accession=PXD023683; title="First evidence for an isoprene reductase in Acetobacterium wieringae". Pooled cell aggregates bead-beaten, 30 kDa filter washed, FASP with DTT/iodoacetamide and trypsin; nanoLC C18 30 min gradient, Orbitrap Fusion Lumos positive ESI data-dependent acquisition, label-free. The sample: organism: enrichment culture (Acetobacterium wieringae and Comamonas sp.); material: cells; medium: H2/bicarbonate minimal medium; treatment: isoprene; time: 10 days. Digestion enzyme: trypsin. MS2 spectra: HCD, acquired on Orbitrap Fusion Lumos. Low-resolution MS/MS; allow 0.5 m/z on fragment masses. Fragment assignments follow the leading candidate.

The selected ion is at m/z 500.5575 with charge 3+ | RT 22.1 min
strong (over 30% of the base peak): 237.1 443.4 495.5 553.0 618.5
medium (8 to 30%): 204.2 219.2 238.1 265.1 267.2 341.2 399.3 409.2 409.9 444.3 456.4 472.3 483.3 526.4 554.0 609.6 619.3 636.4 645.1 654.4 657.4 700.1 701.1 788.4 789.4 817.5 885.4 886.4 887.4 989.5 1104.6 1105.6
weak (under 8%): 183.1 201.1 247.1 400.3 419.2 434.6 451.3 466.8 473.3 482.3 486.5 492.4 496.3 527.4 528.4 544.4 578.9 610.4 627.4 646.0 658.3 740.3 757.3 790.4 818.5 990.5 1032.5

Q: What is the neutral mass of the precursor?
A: 1498.651 Da [(m/z − 1.00728) × 3].

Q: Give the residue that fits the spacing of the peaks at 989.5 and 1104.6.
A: Subtraction gives 115.1, which matches the residue mass of aspartate (D) (115.0).

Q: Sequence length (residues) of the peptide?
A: The peptide is 13 residues long.

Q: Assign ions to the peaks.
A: 204.2: y_2 +GK, 341.2: y_3 +H, 526.4: y_5 +GQ, 654.4: y_6 +K, 219.2: y_6(3+), 817.5: y_7 +Y, 409.2: y_7(2+), 466.8: y_8(2+) +D, 989.5: y_9 +G, 495.5: y_9(2+), 1104.6: y_10 +D, 553.0: y_10(2+), 618.5: y_11(2+) +M, 700.1: y_12(2+) +Y, 265.1: b_2 +TY, 451.3: y_4-H2O, 609.6: y_11-H2O(2+), 247.1: b_2-H2O, 237.1: a_2, 483.3: a_4, 527.4: y_5 13C, 818.5: y_7 13C, 990.5: y_9 13C, 1105.6: y_10 13C

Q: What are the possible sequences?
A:
* TYMDGDYKGQHGK - confident, 99%

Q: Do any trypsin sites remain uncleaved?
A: Missed sites: 1, after K8.